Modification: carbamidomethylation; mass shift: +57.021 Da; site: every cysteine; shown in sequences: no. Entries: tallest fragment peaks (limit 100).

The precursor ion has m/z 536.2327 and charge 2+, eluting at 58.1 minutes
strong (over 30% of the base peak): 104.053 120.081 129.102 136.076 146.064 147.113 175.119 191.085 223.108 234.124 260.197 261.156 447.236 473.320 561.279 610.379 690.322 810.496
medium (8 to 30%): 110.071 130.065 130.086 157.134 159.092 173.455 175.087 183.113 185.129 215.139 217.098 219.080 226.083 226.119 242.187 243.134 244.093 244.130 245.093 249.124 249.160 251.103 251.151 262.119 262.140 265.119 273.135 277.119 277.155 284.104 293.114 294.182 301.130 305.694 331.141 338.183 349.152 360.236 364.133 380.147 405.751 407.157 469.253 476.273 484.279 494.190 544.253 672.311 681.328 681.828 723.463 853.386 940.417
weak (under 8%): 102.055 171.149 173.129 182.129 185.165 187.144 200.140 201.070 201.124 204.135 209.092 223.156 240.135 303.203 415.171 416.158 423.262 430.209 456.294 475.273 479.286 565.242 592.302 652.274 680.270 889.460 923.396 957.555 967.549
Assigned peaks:
104.053  imm M
136.076  imm Y
129.102  y(1)-H2O
191.085  a(2)
261.156  y(2)
147.113  y(1)
561.279  y(4)
447.236  y(3)
690.322  y(5)
940.417  y(7)
130.086  y(1)-NH3
853.386  y(6)
219.080  b(2)
407.157  internal-YEN
159.092  imm W
244.130  y(2)-NH3
672.311  y(5)-H2O
494.190  internal-SYEN
364.133  b(3)-H2O
544.253  y(4)-NH3
380.147  internal-SYE
430.209  y(3)-NH3
102.055  imm E
201.070  b(2)-H2O
923.396  y(7)-NH3
415.171  internal-NWN
Likeliest peptide: MSYENWNK (0.99)
Calculated monoisotopic mass: 1070.4491 Da | Precursor mass error: +1.6 ppm | Intensity explained: 40% | Bond coverage: 7 of 7 | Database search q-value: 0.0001 | Taxon: Fusobacterium nucleatum | Neutral mass: 1070.451 Da

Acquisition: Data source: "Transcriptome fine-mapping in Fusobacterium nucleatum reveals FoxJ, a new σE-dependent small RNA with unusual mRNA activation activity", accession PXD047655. Sample: Fusobacterium nucleatum subsp. nucleatum ATCC 23726. Recorded for this sample: strain: ATCC 23726; material: cells; genome: NZ_CP028109.1. The digestion used trypsin. Run on Orbitrap Fusion, fragmented with HCD.